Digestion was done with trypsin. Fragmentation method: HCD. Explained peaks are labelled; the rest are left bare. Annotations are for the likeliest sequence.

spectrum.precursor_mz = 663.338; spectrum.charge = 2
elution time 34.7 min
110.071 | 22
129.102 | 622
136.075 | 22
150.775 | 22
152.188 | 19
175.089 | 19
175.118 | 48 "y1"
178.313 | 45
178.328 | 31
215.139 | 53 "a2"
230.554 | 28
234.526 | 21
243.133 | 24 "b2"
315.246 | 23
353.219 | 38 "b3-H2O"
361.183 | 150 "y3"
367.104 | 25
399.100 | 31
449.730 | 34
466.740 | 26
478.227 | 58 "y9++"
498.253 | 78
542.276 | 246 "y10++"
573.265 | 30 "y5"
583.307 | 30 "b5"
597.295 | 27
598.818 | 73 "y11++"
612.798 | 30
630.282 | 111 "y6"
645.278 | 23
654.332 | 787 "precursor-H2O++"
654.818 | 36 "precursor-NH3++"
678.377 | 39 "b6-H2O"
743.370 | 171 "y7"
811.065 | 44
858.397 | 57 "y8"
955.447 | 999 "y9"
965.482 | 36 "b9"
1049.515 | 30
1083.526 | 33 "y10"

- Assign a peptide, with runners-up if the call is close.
  ELKPDLGPN(+0.98)GER
Confidence in the match: very strong, 99%

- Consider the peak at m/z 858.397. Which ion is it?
  m/z 858.397 is labelled y8, which refers to the last 8 residues (DLGPNGER), charge 1+.

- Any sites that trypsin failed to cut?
  None were missed.

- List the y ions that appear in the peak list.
  y1, y3, y5, y6, y7, y8, y9, y10 and y11.

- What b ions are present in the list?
  b2, b5 and b9.